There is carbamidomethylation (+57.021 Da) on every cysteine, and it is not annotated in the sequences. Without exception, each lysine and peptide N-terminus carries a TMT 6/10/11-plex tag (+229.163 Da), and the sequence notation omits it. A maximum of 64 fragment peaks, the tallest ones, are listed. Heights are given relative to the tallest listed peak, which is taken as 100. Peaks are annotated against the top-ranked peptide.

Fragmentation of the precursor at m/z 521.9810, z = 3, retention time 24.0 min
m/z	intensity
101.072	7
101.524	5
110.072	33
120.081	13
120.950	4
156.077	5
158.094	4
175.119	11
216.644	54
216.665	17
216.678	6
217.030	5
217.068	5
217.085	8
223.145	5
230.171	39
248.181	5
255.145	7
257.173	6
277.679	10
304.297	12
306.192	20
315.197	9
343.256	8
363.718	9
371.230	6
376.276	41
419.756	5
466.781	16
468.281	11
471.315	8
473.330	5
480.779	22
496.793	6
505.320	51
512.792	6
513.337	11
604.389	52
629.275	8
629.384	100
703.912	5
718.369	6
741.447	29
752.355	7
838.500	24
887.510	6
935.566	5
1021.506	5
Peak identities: y1 = 376.276 | y2 = 505.320 | y3 = 604.389 | y4 = 741.447 | y4++ = 371.230 | y5 = 838.500 | y5++ = 419.756 | y6++ = 468.281 | y7++ = 496.793 | b1 = 343.256 | b2 = 471.315 | b4 = 629.384 | b7++ = 480.779 | immonium Q = 101.072 | immonium H = 110.072 | cleaved tag = 230.171
Leading candidate: IQTGPPHVEK
Confidence: 0.99
Formula: C65[13C]8H120N16[15N]2O19
Calculated mass: 1562.9186 Da
Precursor mass error: +1.6 ppm
Species: Rattus norvegicus
Neutral mass: 1562.921 Da
Stretches of unproven order: none

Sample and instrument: The sample is from Rattus norvegicus. Digestion of the proteins employed trypsin. Mass spectrometer Q Exactive HF, fragmentation HCD.